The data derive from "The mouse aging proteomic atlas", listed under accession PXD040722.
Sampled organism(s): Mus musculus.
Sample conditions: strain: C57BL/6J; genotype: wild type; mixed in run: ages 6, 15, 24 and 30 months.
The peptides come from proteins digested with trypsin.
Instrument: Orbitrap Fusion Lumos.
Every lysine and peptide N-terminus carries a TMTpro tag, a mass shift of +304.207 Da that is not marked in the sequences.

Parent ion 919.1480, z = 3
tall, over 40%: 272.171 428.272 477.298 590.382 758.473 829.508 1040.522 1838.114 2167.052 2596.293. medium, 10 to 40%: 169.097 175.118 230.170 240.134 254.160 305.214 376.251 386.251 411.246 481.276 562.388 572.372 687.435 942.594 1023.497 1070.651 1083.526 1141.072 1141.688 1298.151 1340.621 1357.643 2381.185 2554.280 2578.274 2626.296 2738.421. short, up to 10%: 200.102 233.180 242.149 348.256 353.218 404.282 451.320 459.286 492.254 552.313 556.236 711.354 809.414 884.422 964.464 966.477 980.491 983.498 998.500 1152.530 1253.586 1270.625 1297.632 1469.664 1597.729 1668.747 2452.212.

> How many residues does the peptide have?
Number of residues: 24.

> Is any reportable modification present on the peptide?
No, nothing to report.

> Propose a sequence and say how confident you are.
ATIPAALQAQESTEGPGTGQDRPR, probability 99%

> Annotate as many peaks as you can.
169.097 (internal PA), 175.118 (y1), 200.102 (internal QA), 240.134 (internal PAA), 242.149 (internal LQ), 254.160 (y2-H2O), 272.171 (y2), 305.214 (cleaved tag), 348.256 (a1), 353.218 (internal IPAA), 376.251 (b1), 411.246 (y3-NH3), 428.272 (y3), 459.286 (b2-H2O), 477.298 (b2), 481.276 (internal PAALQ), 492.254 (y9++), 552.313 (internal PAALQA), 556.236 (internal PGTGQD), 562.388 (a3), 572.372 (b3-H2O), 590.382 (b3), 687.435 (b4), 711.354 (y6-NH3), 758.473 (b5), 829.508 (b6), 942.594 (b7), 966.477 (y9-NH3), 983.498 (y9), 1023.497 (y10-NH3), 1040.522 (y10), 1070.651 (b8), 1083.526 (y21++), 1141.688 (b9), 1152.530 (y11-NH3), 1253.586 (y12-NH3), 1340.621 (y13-NH3), 1357.643 (y13), 1469.664 (y14-NH3), 1597.729 (y15-NH3), 1668.747 (y16-NH3)